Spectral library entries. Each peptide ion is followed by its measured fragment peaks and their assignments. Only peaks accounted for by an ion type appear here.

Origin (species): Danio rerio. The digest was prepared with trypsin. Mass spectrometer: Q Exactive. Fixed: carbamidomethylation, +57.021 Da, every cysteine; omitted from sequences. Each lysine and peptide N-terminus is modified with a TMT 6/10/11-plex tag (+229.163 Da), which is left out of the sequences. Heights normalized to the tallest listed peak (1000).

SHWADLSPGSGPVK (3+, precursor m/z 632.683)
376.2766(1000) = y1
454.2619(872) = b2
413.7065(591) = b5 2+
826.4047(588) = b5
230.1707(535) = intact tag
572.3984(465) = y3
629.4221(227) = y4
159.0919(215) = imm W
773.4746(209) = y6
870.5261(181) = y7
475.3456(177) = y2
317.2026(151) = b1
Estimated confidence: 0.99

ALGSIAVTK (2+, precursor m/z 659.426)
230.1703(1000) = intact tag
301.2076(403) = b1
376.2762(285) = y1
742.4659(274) = b6
558.3436(269) = b4
477.3244(192) = y2
273.2127(172) = a1
841.5354(169) = b7
414.2916(165) = b2
647.4315(148) = y4
471.3127(136) = b3
671.4290(118) = b5
576.3935(67) = y3
904.5637(54) = y7
386.2969(45) = a2
1017.6463(40) = y8
Estimated confidence: 0.99